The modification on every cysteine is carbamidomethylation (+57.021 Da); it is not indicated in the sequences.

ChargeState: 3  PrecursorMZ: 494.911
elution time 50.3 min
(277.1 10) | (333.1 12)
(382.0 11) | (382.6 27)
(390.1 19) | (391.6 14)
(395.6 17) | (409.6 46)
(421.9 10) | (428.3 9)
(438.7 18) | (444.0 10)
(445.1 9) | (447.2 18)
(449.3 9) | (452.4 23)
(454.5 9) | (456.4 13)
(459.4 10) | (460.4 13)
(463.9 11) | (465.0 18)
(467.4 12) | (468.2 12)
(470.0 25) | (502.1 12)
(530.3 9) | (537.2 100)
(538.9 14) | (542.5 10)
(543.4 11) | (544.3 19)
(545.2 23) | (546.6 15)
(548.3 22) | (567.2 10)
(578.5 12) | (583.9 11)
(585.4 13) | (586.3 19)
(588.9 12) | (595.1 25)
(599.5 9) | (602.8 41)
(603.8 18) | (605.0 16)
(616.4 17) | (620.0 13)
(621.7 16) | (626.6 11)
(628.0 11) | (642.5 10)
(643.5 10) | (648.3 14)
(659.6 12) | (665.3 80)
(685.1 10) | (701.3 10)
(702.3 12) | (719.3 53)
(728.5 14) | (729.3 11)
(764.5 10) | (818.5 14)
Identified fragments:
390.1 y3 +NEK
537.2 y4 +F
665.3 y5 +Q
382.6 y6 2+ +V
277.1 b2 +FE
447.2 b4 +GL
548.3 b5 +T
719.3 b7 +GN
818.5 b8 +V
409.6 b8 2+
530.3 b5-H2O
Peptide candidates:
  FEGLTGNVQFNEK (confidence 0.99)
Formula: C66H99N17O22
Matched intensity: 35%
Stretches of unproven order: F1-E2, G3-L4, G6-N7, N11-K13

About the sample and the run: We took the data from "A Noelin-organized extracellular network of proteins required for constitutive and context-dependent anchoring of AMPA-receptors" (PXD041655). The study covers Mus musculus and Rattus norvegicus. Conditions of this sample: method: Orbitrap Elite, nanoLC-MS/MS, CID top-10, positive; genotype: wild type; treatment: affinity purification with anti-GluA1-4 antibody mix. Cleaved with trypsin. Fragmentation used: CID. Expect fragment mass errors of up to 0.5 m/z.